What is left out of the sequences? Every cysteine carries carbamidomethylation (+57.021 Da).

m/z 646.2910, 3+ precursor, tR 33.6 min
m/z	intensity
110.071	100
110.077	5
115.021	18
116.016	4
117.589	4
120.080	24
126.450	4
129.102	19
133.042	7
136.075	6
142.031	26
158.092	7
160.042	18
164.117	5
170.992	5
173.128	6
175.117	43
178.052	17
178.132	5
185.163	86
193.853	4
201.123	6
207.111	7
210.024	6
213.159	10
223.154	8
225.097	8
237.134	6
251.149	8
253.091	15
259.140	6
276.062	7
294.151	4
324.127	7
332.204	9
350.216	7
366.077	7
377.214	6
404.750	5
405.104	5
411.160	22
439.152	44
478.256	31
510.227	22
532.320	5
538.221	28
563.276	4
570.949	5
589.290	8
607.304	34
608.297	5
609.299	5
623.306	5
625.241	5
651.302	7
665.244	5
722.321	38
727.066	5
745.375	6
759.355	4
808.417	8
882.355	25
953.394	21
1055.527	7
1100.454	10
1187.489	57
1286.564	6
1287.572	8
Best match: LVDADHVSFACDETTTR, probability 0.99
Chemical formula: C80H125N23O31S
Precursor error: -6.2 ppm
Intensity explained: 65%
Taxon: Streptomyces coelicolor
Order taken from the database: L1-V2, D3-H6
Annotation:
110.071,imm. H
120.080,imm. F
133.042,imm. C(cam)
158.092,y1-NH3
175.117,y1
185.163,a2
213.159,b2
225.097,int(DH-CO)
237.134,int(HV)
253.091,int(DH)
259.140,y2-NH3
276.062,int(CD)
324.127,int(ADH)
377.214,y3
405.104,int(CDE)
439.152,int(DADH)
478.256,y4
589.290,y5-H2O
607.304,y5
623.306,a6
651.302,b6
722.321,y6
882.355,y7
953.394,y8
1055.527,b10
1100.454,y9
1187.489,y10
1286.564,y11
1287.572,y11+i

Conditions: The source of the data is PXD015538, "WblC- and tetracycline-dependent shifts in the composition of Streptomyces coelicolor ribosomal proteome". The sample analysed here came from Streptomyces coelicolor A3(2). Sample conditions: strain: A3(2); material: 70S ribosome fraction; genotype: wild type; treatment: untreated. The protein sample was treated with trypsin for digestion. Instrument: Q Exactive (fragmentation by HCD).